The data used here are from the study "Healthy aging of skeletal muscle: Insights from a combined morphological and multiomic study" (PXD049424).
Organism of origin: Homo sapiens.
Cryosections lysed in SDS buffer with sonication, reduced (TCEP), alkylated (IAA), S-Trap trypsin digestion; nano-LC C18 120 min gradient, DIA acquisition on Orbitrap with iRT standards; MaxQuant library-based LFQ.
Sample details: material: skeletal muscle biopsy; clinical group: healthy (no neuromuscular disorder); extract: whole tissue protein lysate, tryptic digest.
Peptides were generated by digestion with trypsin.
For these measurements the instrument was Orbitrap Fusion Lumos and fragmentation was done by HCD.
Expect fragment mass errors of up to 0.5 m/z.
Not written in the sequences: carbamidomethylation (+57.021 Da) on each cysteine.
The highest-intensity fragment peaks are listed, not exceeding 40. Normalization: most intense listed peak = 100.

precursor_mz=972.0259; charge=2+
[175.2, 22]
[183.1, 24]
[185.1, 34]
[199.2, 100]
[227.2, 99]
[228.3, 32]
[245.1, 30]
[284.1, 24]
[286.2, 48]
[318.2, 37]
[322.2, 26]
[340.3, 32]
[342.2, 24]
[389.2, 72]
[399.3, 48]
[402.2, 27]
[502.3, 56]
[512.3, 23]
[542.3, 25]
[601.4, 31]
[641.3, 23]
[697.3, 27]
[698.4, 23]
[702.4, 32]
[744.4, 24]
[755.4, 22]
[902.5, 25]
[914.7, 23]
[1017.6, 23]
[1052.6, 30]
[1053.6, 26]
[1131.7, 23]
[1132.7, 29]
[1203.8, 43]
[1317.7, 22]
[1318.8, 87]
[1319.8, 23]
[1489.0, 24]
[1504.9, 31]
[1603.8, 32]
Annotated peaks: 318.2 is y3 | 389.2 is y4 | 502.3 is y5 | 601.4 is y6 | 702.4 is y7 | 902.5 is y9 | 1017.6 is y10 | 1132.7 is y11 | 1203.8 is y12 | 1318.8 is y13 | 1603.8 is y16 | 227.2 is b2 | 340.3 is b3 | 512.3 is b5 | 322.2 is b3-H2O | 199.2 is a2 | 1319.8 is y13+i
Rank 1: IILDGLDADN(deam)TVTVIAGNK
How sure: firm, 98%
Modifications: deamidation on N10
Calculated mass: 1942.0259 Da
Precursor mass error: +5.8 ppm
Cleavages seen: 13 of 18
Protein's organism: Homo sapiens
Measured neutral mass: 1942.037 Da
Order not fixed by the main ion series: D4-G5, T11-V12, G17-K19